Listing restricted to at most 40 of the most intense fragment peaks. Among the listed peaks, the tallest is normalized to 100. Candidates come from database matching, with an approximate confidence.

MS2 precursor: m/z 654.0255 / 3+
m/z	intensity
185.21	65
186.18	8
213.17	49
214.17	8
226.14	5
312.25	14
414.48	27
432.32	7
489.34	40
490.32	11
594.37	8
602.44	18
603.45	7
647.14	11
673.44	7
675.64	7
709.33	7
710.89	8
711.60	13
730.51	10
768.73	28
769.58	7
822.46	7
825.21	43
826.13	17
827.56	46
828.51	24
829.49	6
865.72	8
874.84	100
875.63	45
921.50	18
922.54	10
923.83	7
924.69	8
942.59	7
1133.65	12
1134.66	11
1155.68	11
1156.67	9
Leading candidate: LVVIDAGHGGVDPGALGGSIR, 99%
Mods: none | Calculated mass: 1959.0538 Da | Precursor error: +0.5 ppm | Share of listed intensity explained: 78% | Bond coverage: 14 of 20 | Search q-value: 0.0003 | Measured neutral mass: 1959.055 Da | Residues whose order the peaks leave open: L1-V2, G9-V11, G18-R21
Fragment assignments: 185.21 a2 | 213.17 b2 | 312.25 b3 | 414.48 y9^2 | 432.32 y4 | 489.34 y5 | 490.32 y5 M+1 | 594.37 b6-17 | 602.44 y6 | 603.45 y6 M+1 | 647.14 y14^2 | 673.44 y7 | 675.64 y15^2 | 710.89 y16^2 | 730.51 y8 | 768.73 y17^2 | 825.21 y18^2 | 827.56 y9 | 828.51 y9 M+1 | 865.72 y19-18^2 | 874.84 y19^2 | 942.59 y10 | 1133.65 b12 | 1134.66 b12 M+1 | 1155.68 y13 | 1156.67 y13 M+1

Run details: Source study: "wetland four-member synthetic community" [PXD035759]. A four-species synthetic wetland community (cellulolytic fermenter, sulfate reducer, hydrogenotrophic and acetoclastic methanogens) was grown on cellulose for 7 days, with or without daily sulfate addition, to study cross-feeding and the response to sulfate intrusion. Sample conditions: organism: Ruminiclostridium cellulolyticum + Desulfovibrio vulgaris + Methanospirillum hungatei + Methanosaeta concilii; strain: H10 + Hildenborough + JF-1 + GP6; material: cells (quad-culture cell pellet); medium: modified VM medium with 10 g/L cellulose. The proteins underwent trypsin digestion. Spectra were acquired by HCD fragmentation; the instrument was LTQ Orbitrap Elite. Expect fragment mass errors of up to 0.5 m/z.